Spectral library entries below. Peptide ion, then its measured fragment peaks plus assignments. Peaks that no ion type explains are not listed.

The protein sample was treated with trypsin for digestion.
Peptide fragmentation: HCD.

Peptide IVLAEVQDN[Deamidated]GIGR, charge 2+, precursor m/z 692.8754
157.133 ; intensité 111 <LA-CO internal>
173.092 ; intensité 11 <AE-CO internal>
175.119 ; intensité 68 <y1>
185.129 ; intensité 267 <LA internal>
185.165 ; intensité 871 <a2>
201.087 ; intensité 72 <AE internal>
201.122 ; intensité 19 <EV-CO internal>
213.159 ; intensité 931 <b2>
215.114 ; intensité 21 <y2-NH3>
228.134 ; intensité 20 <VQ internal>
229.117 ; intensité 18 <EV internal>
232.139 ; intensité 138 <y2>
284.197 ; intensité 89 <VLA internal>
300.155 ; intensité 68 <AEV internal>
314.170 ; intensité 290 <LAE internal>
326.243 ; intensité 292 <b3>
397.282 ; intensité 76 <b4>
402.245 ; intensité 1000 <y4>
413.239 ; intensité 163 <VLAE internal>
498.326 ; intensité 29 <a5>
517.273 ; intensité 469 <y5>
526.321 ; intensité 31 <b5>
632.299 ; intensité 308 <y6>
742.352 ; intensité 79 <y7-H2O>
743.331 ; intensité 166 <y7-NH3>
760.358 ; intensité 654 <y7>
859.426 ; intensité 667 <y8>
970.462 ; intensité 94 <y9-H2O>
988.469 ; intensité 650 <y9>
1059.505 ; intensité 812 <y10>
1155.556 ; intensité 28 <y11-NH3>
1172.590 ; intensité 722 <y11>
1271.661 ; intensité 77 <y12>
Posterior probability: 99%

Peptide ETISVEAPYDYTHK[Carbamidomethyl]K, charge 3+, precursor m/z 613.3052
147.112 ; intensité 196 <y1>
159.113 ; intensité 529 <SV-CO internal>
173.129 ; intensité 65 <IS-CO internal>
183.113 ; intensité 67 <IS-H2O internal>
187.108 ; intensité 350 <SV internal>
201.123 ; intensité 114 <IS internal>
203.102 ; intensité 102 <a2>
211.107 ; intensité 72 <VE-H2O internal>
213.087 ; intensité 322 <b2-H2O>
229.117 ; intensité 193 <VE internal>
231.098 ; intensité 165 <b2>
316.151 ; intensité 301 <SVE internal>
326.170 ; intensité 111 <b3-H2O>
332.229 ; intensité 176 <y2>
376.151 ; intensité 98 <PYD internal>
387.186 ; intensité 78 <SVEA internal>
413.202 ; intensité 94 <b4-H2O>
469.287 ; intensité 163 <y3>
545.773 ; intensité 91 <y8-H2O++>
554.775 ; intensité 1000 <y8++>
590.297 ; intensité 218 <y9++>
590.795 ; intensité 295 <y9++ iso1>
645.809 ; intensité 94 <y10-H2O++>
654.815 ; intensité 87 <y10++>
655.317 ; intensité 109 <y10++ iso1>
733.400 ; intensité 188 <y5>
747.860 ; intensité 189 <y12++>
848.423 ; intensité 308 <y6>
1011.494 ; intensité 261 <y7>
1108.540 ; intensité 988 <y8>
1179.578 ; intensité 199 <y9>
1308.619 ; intensité 79 <y10>
1309.620 ; intensité 87 <y10 iso1>
Posterior probability: 85%

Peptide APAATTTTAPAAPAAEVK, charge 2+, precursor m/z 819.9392
141.102 ; intensité 121 <a2>
147.113 ; intensité 121 <y1>
169.097 ; intensité 401 <b2>
222.125 ; intensité 74 <b3-H2O>
240.134 ; intensité 893 <b3>
246.182 ; intensité 286 <y2>
283.177 ; intensité 142 <a4>
311.173 ; intensité 276 <b4>
341.185 ; intensité 282 <PAAT internal>
369.177 ; intensité 93 <PAAE internal>
394.211 ; intensité 238 <b5-H2O>
412.218 ; intensité 116 <b5>
442.230 ; intensité 421 <PAATT internal>
495.257 ; intensité 87 <b6-H2O>
614.349 ; intensité 831 <y6>
685.398 ; intensité 93 <y7>
853.476 ; intensité 1000 <y9>
924.523 ; intensité 304 <y10>
1025.564 ; intensité 327 <y11>
1126.623 ; intensité 357 <y12>
1227.673 ; intensité 272 <y13>
1328.719 ; intensité 292 <y14>
Posterior probability: 99%

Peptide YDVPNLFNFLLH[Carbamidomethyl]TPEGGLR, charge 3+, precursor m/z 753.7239
175.119 ; intensité 115 <y1>
184.108 ; intensité 91 <PN-CO internal>
187.108 ; intensité 154 <DV-CO internal>
200.139 ; intensité 90 <NL-CO internal>
212.103 ; intensité 527 <PN internal>
215.103 ; intensité 51 <DV internal>
228.133 ; intensité 44 <NL internal>
244.093 ; intensité 83 <EGG internal>
251.103 ; intensité 317 <a2>
262.118 ; intensité 95 <FN internal>
279.097 ; intensité 1000 <b2>
325.187 ; intensité 289 <PNL internal>
375.203 ; intensité 114 <NLF internal>
378.167 ; intensité 101 <b3>
402.245 ; intensité 184 <y4>
409.188 ; intensité 46 <FNF internal>
453.231 ; intensité 52 <y8-H2O++>
462.241 ; intensité 119 <y8++>
518.780 ; intensité 43 <y9++>
519.278 ; intensité 44 <y9++ iso1>
586.297 ; intensité 49 <PNLFN internal>
628.005 ; intensité 248 <y16+++>
628.340 ; intensité 783 <y6>
648.859 ; intensité 103 <y11++>
696.877 ; intensité 44 <y12-H2O++>
705.879 ; intensité 165 <y12++>
706.378 ; intensité 174 <y12++ iso1>
729.388 ; intensité 453 <y7>
779.416 ; intensité 372 <y13++>
835.953 ; intensité 146 <y14++>
836.459 ; intensité 201 <y14++ iso1>
884.471 ; intensité 110 <y15-NH3++>
892.973 ; intensité 179 <y15++>
893.480 ; intensité 245 <y15++ iso1>
923.471 ; intensité 585 <y8>
932.499 ; intensité 90 <y16-H2O++>
932.990 ; intensité 191 <y16-NH3++>
941.501 ; intensité 579 <y16++>
1036.553 ; intensité 431 <y9>
1149.643 ; intensité 139 <y10>
1296.709 ; intensité 160 <y11>
1410.744 ; intensité 126 <y12>
1411.752 ; intensité 135 <y12 iso1>
Posterior probability: 90%